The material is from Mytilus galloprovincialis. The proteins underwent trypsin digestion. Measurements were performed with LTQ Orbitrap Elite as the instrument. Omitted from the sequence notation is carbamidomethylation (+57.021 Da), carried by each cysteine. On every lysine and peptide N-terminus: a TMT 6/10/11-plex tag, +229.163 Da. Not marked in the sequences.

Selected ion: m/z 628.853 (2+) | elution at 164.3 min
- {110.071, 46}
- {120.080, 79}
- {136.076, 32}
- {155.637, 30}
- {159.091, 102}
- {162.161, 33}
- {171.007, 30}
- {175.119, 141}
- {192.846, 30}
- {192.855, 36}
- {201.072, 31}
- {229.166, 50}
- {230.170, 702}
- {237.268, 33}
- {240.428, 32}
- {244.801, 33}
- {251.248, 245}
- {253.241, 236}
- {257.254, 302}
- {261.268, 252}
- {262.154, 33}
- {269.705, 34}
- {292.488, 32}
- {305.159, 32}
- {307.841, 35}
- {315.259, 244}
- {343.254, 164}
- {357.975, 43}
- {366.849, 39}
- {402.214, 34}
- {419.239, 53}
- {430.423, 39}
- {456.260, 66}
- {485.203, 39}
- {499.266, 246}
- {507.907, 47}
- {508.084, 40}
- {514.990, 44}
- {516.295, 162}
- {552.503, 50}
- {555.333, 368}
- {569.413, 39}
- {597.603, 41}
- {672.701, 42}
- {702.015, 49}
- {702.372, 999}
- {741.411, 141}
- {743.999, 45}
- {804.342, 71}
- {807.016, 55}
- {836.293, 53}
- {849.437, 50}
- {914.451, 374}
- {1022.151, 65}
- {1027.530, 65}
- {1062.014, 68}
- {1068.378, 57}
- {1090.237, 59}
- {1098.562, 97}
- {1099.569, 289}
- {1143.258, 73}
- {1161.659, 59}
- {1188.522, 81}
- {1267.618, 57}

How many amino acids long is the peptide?
Residues: 8.

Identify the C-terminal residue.
R, that is, arginine.

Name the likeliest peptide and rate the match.
IPDWPPFR
Certainty: near certain, 98%

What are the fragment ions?
120.080	F immonium
159.091	W immonium
175.119	y(1)+
230.170	tag ion
305.159	y(2)-NH3+
315.259	a(1)+
343.254	b(1)+
402.214	y(3)-NH3+
419.239	y(3)+
499.266	y(4)-NH3+
516.295	y(4)+
555.333	b(3)+
702.372	y(5)+
741.411	b(4)+
914.451	y(7)+

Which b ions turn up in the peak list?
b1, b3 and b4.